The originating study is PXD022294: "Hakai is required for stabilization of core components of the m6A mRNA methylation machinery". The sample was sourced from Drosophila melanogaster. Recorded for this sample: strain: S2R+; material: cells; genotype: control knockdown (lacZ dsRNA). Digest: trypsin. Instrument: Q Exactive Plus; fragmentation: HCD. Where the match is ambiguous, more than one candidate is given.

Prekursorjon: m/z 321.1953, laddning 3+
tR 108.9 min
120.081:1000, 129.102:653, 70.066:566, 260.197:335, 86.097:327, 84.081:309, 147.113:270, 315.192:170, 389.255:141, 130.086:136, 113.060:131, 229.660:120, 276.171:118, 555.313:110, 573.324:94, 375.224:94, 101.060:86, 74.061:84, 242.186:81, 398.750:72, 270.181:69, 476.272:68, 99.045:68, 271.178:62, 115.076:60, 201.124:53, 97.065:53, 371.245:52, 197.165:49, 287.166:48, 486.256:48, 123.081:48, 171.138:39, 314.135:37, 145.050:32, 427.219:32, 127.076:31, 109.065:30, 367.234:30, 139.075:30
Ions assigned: 147.113 (y1 +K); 74.061 (y1++); 260.197 (y2 +L); 375.224 (y3 +D); 476.272 (y4 +T); 573.324 (y5 +P); 287.166 (y5++); 276.171 (b2 +FK); 389.255 (b3 +L); 129.102 (y1-H2O); 130.086 (y1-NH3); 242.186 (y2-H2O); 555.313 (y5-H2O); 398.750 (y7-H2O++); 371.245 (b3-H2O); 315.192 (parent-H2O+++); 314.135 (PTD internal); 427.219 (LPTD internal); 70.066 (imm. P); 84.081 (imm. K-NH3); 86.097 (imm. L/I); 120.081 (imm. F)
Suggested sequence: FKLPTDLK 0.99
Error: -0.4 ppm; Matched intensity: 82%; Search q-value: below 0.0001; Protein: UDP-glucose:glycoprotein glucosyltransferase (Uggt, Q09332); Protein positions: 942-949; Residues whose order the peaks leave open: F1-K2